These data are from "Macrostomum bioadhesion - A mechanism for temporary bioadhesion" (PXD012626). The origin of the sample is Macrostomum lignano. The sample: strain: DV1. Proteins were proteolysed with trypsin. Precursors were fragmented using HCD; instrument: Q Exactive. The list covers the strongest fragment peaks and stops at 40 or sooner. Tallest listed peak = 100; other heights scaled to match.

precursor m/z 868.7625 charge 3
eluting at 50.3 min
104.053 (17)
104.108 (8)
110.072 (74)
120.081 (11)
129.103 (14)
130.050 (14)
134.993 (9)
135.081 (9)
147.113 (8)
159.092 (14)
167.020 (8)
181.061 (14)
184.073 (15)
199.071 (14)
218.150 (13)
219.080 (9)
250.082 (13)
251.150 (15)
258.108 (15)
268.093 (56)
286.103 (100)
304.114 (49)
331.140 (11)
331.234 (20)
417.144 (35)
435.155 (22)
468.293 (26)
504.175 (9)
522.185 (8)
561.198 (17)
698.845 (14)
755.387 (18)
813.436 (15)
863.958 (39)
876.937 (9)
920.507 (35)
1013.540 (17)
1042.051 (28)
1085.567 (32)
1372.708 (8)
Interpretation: (+42.01)-SSSMSGWLTSSNISGREDLVHIAK (99%)
Modified residues: acetylation on the N-terminus
Chemical formula: C110H178N32O39S
Calculated mass: 2603.2650 Da
Precursor mass error: +0.3 ppm
Cleavages seen: 12 of 23
Fragment annotation: 286.103 b_3-H2O | 110.072 Imm-H | 304.114 b_3 | 863.958 y_16++ | 417.144 b_4-H2O | 920.507 y_17++ | 1085.567 y_20++ | 1042.051 y_19++ | 468.293 y_4 | 435.155 b_4 | 331.234 y_3 | 561.198 b_6-H2O | 104.053 Imm-M | 1013.540 y_18++ | 251.150 internal HI | 813.436 y_15++ | 199.071 b_2-H2O | 159.092 Imm-W | 129.103 y_1-H2O | 130.050 b_1 | 218.150 y_2 | 331.140 internal SGW | 219.080 internal SM | 504.175 b_5-H2O | 147.113 y_1 | 522.185 b_5